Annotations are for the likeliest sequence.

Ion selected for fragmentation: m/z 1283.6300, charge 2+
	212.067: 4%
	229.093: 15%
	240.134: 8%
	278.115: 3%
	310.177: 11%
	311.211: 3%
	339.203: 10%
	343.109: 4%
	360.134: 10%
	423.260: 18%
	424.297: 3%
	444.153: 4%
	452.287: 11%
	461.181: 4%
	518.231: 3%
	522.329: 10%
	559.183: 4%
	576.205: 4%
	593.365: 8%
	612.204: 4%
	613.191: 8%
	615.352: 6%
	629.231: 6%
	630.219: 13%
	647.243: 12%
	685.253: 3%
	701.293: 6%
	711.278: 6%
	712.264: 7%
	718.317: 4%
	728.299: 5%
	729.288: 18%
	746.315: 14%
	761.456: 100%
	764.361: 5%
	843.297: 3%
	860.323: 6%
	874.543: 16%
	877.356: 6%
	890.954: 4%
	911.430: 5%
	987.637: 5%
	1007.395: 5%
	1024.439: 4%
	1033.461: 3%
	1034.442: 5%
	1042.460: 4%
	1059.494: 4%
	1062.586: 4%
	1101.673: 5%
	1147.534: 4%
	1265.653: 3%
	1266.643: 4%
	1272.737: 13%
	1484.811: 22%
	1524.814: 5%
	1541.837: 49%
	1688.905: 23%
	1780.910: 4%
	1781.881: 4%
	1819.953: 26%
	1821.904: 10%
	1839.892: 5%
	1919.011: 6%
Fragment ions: 310.177 (y2 +YK), 423.260 (y3 +L), 522.329 (y4 +V), 593.365 (y5 +A), 761.456 (y7 +PA), 874.543 (y8 +L), 1101.673 (y10 +NL), 1272.737 (y12 +GN), 1484.811 (y14 +PD), 1541.837 (y15 +G), 1688.905 (y16 +F), 1819.953 (y17 +M), 1919.011 (y18 +V), 229.093 (b2 +NN), 360.134 (b3 +M), 461.181 (b4 +T), 576.205 (b5 +D), 647.243 (b6 +A), 746.315 (b7 +V), 877.356 (b8 +M), 1524.814 (y15-NH3), 212.067 (b2-NH3), 343.109 (b3-NH3), 444.153 (b4-NH3), 559.183 (b5-NH3), 629.231 (b6-H2O), 630.219 (b6-NH3), 728.299 (b7-H2O), 729.288 (b7-NH3), 860.323 (b8-NH3), 1007.395 (b9-NH3), 718.317 (a7), 240.134 (int PAA), 339.203 (int PAAV), 452.287 (int PAAVL), 615.352 (int PAAVLY)
Top candidate: NNMTDAVMFGPDGNNLLPAAVLYK as its M+1 isotope, probable, 90%
PTMs: none; Calculated monoisotopic mass: 2564.2403 Da; Matched intensity: 79%; Precursor neutral mass: 2565.245 Da (M+1 peak)

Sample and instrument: The sample originates from Maribacter sp. MAR_2009_72. Conditions of this sample: strain: MAR_2009_72 (DSM 29384); material: cells; medium: HaHa_100V with 0.3 g/L casamino acids; treatment: galactose; dose: 2 g/L; time: harvest at OD600 0.25. The sample was digested using trypsin. The fragmentation method was HCD, and the measurements were made on Q Exactive HF.